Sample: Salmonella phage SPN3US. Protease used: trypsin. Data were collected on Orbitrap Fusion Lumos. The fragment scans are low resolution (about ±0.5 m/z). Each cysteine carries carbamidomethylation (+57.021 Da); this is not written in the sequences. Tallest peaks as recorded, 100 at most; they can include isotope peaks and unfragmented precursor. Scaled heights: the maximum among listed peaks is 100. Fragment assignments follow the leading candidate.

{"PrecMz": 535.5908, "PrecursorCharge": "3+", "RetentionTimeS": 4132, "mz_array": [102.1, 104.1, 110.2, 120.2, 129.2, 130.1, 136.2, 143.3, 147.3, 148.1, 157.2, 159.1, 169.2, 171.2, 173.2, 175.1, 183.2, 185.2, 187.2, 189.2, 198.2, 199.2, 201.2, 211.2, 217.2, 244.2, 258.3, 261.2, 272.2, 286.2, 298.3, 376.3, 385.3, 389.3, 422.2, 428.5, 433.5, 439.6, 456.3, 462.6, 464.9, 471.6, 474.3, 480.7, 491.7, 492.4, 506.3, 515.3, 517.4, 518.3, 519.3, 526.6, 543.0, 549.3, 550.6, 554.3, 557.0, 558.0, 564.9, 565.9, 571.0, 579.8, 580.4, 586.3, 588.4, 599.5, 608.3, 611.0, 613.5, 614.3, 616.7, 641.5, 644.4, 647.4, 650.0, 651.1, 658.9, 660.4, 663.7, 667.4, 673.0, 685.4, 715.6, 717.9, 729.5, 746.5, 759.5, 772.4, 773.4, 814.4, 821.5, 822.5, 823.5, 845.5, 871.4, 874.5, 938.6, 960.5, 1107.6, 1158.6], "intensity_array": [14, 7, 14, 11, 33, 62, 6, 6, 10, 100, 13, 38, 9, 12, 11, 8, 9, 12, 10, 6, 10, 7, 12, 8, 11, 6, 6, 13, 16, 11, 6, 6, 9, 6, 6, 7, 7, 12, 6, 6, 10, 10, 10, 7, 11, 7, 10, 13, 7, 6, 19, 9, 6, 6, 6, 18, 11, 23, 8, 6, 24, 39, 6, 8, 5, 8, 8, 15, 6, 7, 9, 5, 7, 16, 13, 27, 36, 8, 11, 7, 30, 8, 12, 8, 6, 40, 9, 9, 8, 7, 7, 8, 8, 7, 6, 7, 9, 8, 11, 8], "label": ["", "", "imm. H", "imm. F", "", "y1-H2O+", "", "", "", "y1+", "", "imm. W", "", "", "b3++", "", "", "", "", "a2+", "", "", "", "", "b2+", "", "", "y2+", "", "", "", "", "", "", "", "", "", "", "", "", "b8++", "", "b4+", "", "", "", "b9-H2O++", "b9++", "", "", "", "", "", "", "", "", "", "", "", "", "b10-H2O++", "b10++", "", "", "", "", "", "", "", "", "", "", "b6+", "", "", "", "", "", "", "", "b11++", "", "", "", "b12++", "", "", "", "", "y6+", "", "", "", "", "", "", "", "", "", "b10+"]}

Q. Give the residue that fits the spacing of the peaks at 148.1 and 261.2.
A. Observed 113.1, residue mass 113.1, matched to leucine or isoleucine (L/I).

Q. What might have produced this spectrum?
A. {"TDKEGIFHTEWLE": "99%"}

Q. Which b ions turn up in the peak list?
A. b2, b3, b4, b6, b8, b9, b10, b11 and b12.

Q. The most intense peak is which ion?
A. At m/z 148.1: y1+, corresponding to the last residue (E), charge 1+.

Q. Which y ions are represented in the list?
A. y1, y2 and y6.